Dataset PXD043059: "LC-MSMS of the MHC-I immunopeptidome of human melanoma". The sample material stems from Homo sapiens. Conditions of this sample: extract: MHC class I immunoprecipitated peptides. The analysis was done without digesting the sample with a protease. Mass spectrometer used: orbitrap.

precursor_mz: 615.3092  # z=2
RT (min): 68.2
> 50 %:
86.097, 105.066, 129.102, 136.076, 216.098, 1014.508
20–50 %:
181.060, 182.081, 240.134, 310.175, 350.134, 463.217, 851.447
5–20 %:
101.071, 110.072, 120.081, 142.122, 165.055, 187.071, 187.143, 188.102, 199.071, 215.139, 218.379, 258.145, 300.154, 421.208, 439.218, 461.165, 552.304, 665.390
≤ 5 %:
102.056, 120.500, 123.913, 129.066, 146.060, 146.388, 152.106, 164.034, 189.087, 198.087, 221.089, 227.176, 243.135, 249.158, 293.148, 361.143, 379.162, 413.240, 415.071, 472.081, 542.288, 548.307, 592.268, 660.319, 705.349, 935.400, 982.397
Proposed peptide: SQYGELIEKY
Conf.: 99%
Modifications: none
Formula: C56H84N12O19
Theoretical neutral mass: 1228.5976 Da
Matched intensity: 66%
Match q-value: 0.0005
Protein match: UMP-CMP kinase (CMPK1, P30085)
Organism: Homo sapiens
Stretches of unproven order: S1-Q2, G4-E5
What each peak is: imm. L/I (86.097), imm. Q (101.071), imm. E (102.056), imm. Y (136.076), y1 (182.081), int. GE (187.071), a2 (188.102), b2-H2O (198.087), b2-NH3 (199.071), int. EL-CO (215.139), b2 (216.098), int. LI (227.176), int. EK-H2O (240.134), int. EL (243.135), int. EK (258.145), y2-NH3 (293.148), int. GEL (300.154), y2 (310.175), int. YGE (350.134), b3 (379.162), int. GELI (413.240), y3-H2O (421.208), y3 (439.218), int. YGEL (463.217), y4 (552.304), y5 (665.390), y7 (851.447), y8 (1014.508)